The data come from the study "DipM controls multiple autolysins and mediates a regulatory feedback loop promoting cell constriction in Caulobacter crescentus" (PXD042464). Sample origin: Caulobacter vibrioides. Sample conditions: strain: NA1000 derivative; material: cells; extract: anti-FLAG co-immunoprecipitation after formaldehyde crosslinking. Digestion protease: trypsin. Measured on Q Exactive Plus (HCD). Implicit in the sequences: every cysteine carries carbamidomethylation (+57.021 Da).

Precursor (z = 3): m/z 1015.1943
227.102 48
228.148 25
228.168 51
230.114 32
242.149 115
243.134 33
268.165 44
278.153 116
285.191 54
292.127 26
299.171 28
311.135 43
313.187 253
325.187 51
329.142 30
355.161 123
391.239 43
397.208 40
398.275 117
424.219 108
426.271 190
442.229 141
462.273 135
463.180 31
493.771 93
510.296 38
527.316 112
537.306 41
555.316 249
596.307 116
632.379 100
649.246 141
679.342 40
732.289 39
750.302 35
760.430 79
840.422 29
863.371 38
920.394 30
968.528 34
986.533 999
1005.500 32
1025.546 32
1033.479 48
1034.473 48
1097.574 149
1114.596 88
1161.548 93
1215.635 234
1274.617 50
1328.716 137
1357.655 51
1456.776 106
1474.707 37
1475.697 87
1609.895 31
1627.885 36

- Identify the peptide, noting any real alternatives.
  GAALLEPYSDADTLGLQLTQPEQGLALMK
Match probability: 98%

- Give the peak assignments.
  986.53  y9+
313.19  b4+
555.32  b6+
1215.64  y11+
426.27  b5+
1097.57  y10-NH3+
649.25  int PYSDAD
1328.72  y12+
462.27  y4+
355.16  int QPE
398.28  a5+
278.15  y2+
596.31  int PEQGLA
242.15  int LQ
527.32  a6+
1456.78  y13+
632.38  y6+
493.77  y9++
1114.60  y10+
760.43  y7+
285.19  a4+
227.10  int EP
391.24  y3+
537.31  b6-H2O+
1474.71  b15+
968.53  y9-H2O+
243.13  int LE
230.11  int TQ
463.18  int PYSD
299.17  int GLQ

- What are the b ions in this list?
  b4, b5, b6 and b15.

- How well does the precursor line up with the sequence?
  m/z (calc) = 1015.1934; error = +0.9 ppm.